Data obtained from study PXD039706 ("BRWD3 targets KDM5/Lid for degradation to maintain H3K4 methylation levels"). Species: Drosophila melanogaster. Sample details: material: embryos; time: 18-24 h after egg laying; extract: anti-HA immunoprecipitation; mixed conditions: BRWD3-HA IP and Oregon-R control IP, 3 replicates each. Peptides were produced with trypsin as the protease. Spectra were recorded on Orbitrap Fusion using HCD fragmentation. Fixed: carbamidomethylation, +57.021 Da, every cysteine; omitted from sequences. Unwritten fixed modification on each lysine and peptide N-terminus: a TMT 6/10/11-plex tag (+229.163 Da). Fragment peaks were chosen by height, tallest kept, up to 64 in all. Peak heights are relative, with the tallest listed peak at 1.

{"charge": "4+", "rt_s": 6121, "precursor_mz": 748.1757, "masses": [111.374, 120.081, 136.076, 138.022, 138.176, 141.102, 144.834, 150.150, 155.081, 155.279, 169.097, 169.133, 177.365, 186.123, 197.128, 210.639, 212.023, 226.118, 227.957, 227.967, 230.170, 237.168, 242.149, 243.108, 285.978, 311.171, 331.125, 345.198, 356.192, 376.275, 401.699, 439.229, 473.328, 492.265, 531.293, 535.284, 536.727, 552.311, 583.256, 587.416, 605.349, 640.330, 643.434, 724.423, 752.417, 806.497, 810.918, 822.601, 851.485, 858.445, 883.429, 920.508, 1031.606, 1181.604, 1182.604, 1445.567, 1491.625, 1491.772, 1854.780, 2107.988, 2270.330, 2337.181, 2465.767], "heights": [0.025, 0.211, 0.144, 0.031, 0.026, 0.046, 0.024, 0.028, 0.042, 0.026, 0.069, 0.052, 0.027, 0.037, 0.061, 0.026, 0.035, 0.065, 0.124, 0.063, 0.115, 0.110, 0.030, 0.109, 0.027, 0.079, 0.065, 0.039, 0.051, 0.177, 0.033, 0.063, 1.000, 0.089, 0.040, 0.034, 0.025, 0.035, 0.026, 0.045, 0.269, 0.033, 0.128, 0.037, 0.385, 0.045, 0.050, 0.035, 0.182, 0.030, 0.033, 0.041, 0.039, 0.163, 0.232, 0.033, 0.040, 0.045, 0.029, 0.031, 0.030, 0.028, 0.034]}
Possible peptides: {"DFLFVSQDPVNQLLLGPAYGIPK": 0.99}
Precursor mass error: +0.2 ppm | Share of listed intensity explained: 79% | Bond coverage: 12 of 22 | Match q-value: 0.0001 | Source protein: acetyl-CoA C-acyltransferase (Mtpbeta, O77466) | Residues: 330-352 | Organism: Drosophila melanogaster | Neutral mass: 2988.674 Da
Fragment ions: 376.275 (y1 +K), 473.328 (y2 +P), 237.168 (y2^2), 643.434 (y4 +GI), 806.497 (y5 +Y), 1031.606 (y8 +GPA), 345.198 (b1 +D), 492.265 (b2 +F), 605.349 (b3 +L), 752.417 (b4 +F), 851.485 (b5 +V), 1181.604 (b8 +SQD), 1491.772 (b11 +PVN), 920.508 (b6-18), 724.423 (a4), 141.102 (int PA-28), 155.081 (int GP), 169.097 (int PA), 169.133 (int PV-28), 197.128 (int PV), 226.118 (int GPA), 242.149 (int QL), 243.108 (int NQ), 311.171 (int PVN), 331.125 (int SQD), 356.192 (int NQL), 439.229 (int PVNQ), 552.311 (int PVNQL), 120.081 (immonium F), 136.076 (immonium Y), 230.170 (whole tag), 1182.604 (b8 isotope)